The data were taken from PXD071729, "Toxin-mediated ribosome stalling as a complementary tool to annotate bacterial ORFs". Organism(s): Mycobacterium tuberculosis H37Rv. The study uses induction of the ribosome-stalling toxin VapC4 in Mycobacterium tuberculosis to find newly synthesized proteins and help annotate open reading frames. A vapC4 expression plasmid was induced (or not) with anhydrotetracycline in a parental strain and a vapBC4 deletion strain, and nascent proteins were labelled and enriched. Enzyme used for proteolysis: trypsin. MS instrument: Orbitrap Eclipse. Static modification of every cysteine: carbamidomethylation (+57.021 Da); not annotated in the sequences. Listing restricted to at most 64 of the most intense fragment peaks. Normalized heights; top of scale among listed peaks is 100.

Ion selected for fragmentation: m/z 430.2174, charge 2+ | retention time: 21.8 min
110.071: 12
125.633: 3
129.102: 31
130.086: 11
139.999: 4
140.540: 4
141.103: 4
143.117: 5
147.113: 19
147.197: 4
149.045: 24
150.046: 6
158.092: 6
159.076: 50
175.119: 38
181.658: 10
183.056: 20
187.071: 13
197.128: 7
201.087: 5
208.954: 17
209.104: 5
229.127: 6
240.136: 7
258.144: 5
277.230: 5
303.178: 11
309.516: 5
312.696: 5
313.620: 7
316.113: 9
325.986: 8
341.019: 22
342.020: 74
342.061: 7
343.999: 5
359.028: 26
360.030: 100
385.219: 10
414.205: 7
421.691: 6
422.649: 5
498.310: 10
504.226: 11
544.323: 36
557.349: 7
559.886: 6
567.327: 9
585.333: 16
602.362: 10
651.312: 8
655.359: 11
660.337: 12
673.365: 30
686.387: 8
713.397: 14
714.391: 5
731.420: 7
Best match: DAELQQR
Chance of being right: 0.90
PTMs: none; Calculated monoisotopic mass: 858.4195 Da; Precursor mass error: +0.8 ppm; Matched intensity: 25%; Cleavages seen: 4 of 6; Organism: Mycobacterium tuberculosis; Residues the ladder does not order: D1-A2, L4-Q5
Ion assignments: a2 159.076 | y1 175.119 | y4 544.323 | y5 673.365 | b2 187.071 | y2 303.178 | y5-H2O 655.359 | b3 316.113 | y3-NH3 414.205 | y1-NH3 158.092